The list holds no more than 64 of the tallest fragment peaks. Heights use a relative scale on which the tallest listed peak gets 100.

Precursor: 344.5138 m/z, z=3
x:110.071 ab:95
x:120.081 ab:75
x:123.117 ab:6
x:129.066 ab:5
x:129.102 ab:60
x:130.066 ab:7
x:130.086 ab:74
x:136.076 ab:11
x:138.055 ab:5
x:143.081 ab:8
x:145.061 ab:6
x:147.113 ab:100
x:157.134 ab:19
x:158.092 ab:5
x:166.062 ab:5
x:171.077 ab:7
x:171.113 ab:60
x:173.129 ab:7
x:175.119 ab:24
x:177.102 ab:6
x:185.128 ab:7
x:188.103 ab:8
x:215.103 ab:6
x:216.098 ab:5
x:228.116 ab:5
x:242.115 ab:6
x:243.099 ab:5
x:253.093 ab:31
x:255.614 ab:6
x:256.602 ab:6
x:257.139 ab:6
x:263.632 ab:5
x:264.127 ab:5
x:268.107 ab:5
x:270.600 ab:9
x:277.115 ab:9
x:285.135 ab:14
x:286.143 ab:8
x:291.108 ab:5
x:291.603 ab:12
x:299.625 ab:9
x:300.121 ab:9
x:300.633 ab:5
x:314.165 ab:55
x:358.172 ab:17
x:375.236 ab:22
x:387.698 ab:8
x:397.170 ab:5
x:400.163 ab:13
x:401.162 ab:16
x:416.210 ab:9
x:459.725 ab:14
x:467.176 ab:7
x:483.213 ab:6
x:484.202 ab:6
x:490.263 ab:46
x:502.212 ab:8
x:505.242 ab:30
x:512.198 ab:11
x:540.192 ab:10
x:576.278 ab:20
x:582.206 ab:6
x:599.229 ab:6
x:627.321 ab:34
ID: ISGFHDSIR
How sure: very strong
Chemical formula: C45H70N14O14
Monoisotopic mass: 1030.5196 Da
Share of listed intensity explained: 36%
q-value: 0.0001
Observed mass: 1030.520 Da
Order not fixed by the main ion series: S7-I8
Peak annotations:
x:110.071 ab:95 assignment:Imm-H
x:120.081 ab:75 assignment:Imm-F
x:123.117 ab:6 assignment:n/a
x:129.066 ab:5 assignment:n/a
x:129.102 ab:60 assignment:n/a
x:130.066 ab:7 assignment:n/a
x:130.086 ab:74 assignment:n/a
x:136.076 ab:11 assignment:n/a
x:138.055 ab:5 assignment:n/a
x:143.081 ab:8 assignment:n/a
x:145.061 ab:6 assignment:n/a
x:147.113 ab:100 assignment:n/a
x:157.134 ab:19 assignment:n/a
x:158.092 ab:5 assignment:y1-17
x:166.062 ab:5 assignment:n/a
x:171.077 ab:7 assignment:n/a
x:171.113 ab:60 assignment:n/a
x:173.129 ab:7 assignment:a2
x:175.119 ab:24 assignment:y1
x:177.102 ab:6 assignment:n/a
x:185.128 ab:7 assignment:n/a
x:188.103 ab:8 assignment:n/a
x:215.103 ab:6 assignment:n/a
x:216.098 ab:5 assignment:n/a
x:228.116 ab:5 assignment:n/a
x:242.115 ab:6 assignment:n/a
x:243.099 ab:5 assignment:n/a
x:253.093 ab:31 assignment:n/a
x:255.614 ab:6 assignment:n/a
x:256.602 ab:6 assignment:n/a
x:257.139 ab:6 assignment:n/a
x:263.632 ab:5 assignment:n/a
x:264.127 ab:5 assignment:n/a
x:268.107 ab:5 assignment:n/a
x:270.600 ab:9 assignment:n/a
x:277.115 ab:9 assignment:n/a
x:285.135 ab:14 assignment:n/a
x:286.143 ab:8 assignment:n/a
x:291.108 ab:5 assignment:n/a
x:291.603 ab:12 assignment:n/a
x:299.625 ab:9 assignment:n/a
x:300.121 ab:9 assignment:n/a
x:300.633 ab:5 assignment:n/a
x:314.165 ab:55 assignment:y5^2+
x:358.172 ab:17 assignment:n/a
x:375.236 ab:22 assignment:y3
x:387.698 ab:8 assignment:y6^2+
x:397.170 ab:5 assignment:n/a
x:400.163 ab:13 assignment:internal FHD
x:401.162 ab:16 assignment:n/a
x:416.210 ab:9 assignment:y7^2+
x:459.725 ab:14 assignment:y8^2+
x:467.176 ab:7 assignment:n/a
x:483.213 ab:6 assignment:n/a
x:484.202 ab:6 assignment:n/a
x:490.263 ab:46 assignment:y4
x:502.212 ab:8 assignment:n/a
x:505.242 ab:30 assignment:n/a
x:512.198 ab:11 assignment:n/a
x:540.192 ab:10 assignment:n/a
x:576.278 ab:20 assignment:n/a
x:582.206 ab:6 assignment:n/a
x:599.229 ab:6 assignment:n/a
x:627.321 ab:34 assignment:y5

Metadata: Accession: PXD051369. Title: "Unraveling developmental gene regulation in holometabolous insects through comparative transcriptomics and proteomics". The sample originates from Bombyx mori. The sample: material: whole animal; time: egg, freshly laid (white); stage: egg. The protease used was trypsin. For these measurements the instrument was Orbitrap Exploris 480 and fragmentation was done by HCD.